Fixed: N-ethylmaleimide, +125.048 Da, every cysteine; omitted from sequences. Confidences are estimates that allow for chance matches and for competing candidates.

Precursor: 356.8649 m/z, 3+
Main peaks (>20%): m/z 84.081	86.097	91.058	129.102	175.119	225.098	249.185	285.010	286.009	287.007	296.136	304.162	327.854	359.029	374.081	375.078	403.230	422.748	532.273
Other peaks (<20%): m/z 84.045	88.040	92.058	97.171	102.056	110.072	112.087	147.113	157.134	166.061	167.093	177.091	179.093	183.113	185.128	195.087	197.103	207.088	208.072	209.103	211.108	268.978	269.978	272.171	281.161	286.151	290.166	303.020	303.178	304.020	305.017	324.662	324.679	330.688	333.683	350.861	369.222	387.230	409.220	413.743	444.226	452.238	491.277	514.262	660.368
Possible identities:
1. SHALKEVER - very strong
Modifications: none; Chemical formula: C45H77N15O15; Calculated monoisotopic mass: 1067.5724 Da; Error: +0.5 ppm; Share of listed intensity explained: 46%; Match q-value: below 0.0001; Species: Drosophila melanogaster; Precursor neutral mass: 1067.573 Da
Assignments: 175.119 = y1, 304.162 = y2, 403.230 = y3, 532.273 = y4, 660.368 = y5, 330.688 = y5++, 387.230 = y6++, 422.748 = y7++, 491.277 = y8++, 327.854 = y8+++, 225.098 = b2, 296.136 = b3, 409.220 = b4, 333.683 = b6++, 286.151 = y2-H2O, 514.262 = y4-H2O, 413.743 = y7-H2O++, 207.088 = b2-H2O, 324.679 = b6-H2O++, 197.103 = a2, 350.861 = precursor-H2O+++, 84.045 = imm. E-H2O, 84.081 = imm. K-NH3, 86.097 = imm. L/I, 102.056 = imm. E, 110.072 = imm. H, 112.087 = imm. R-NH3

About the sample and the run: Biological source: Drosophila melanogaster. Recorded for this sample: strain: S2R+; material: cells; genotype: control knockdown (lacZ dsRNA). The proteins underwent trypsin digestion. Spectra were acquired by HCD fragmentation; the instrument was Q Exactive Plus.